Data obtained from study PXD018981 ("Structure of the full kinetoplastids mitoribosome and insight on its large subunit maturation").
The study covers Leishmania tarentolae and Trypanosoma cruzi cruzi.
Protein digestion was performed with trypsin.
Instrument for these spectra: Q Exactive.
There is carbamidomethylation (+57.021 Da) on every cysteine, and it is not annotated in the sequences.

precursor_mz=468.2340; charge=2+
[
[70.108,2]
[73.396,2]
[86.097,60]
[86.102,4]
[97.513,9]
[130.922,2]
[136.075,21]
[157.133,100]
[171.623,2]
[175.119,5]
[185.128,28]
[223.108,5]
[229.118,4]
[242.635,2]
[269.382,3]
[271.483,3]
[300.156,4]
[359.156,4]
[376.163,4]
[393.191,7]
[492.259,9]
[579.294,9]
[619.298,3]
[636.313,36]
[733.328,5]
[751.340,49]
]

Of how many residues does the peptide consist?
Length: 9 residues.

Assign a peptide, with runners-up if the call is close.
ALDGSVMSR [very strong]

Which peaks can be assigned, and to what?
mz,ion
86.10,L/I immonium
157.13,a2
175.12,y1
185.13,b2
229.12,internal LD
300.16,b3
359.16,internal DGSV
376.16,y3-NH3
393.19,y3
492.26,y4
579.29,y5
636.31,y6
733.33,y7-H2O
751.34,y7

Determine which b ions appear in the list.
b2 and b3.

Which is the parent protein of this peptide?
Putative heat shock protein (C3747_41g239, A0A2V2WYV3, Trypanosoma cruzi), residues 300 to 308; it is shared, with other genes numbering 2.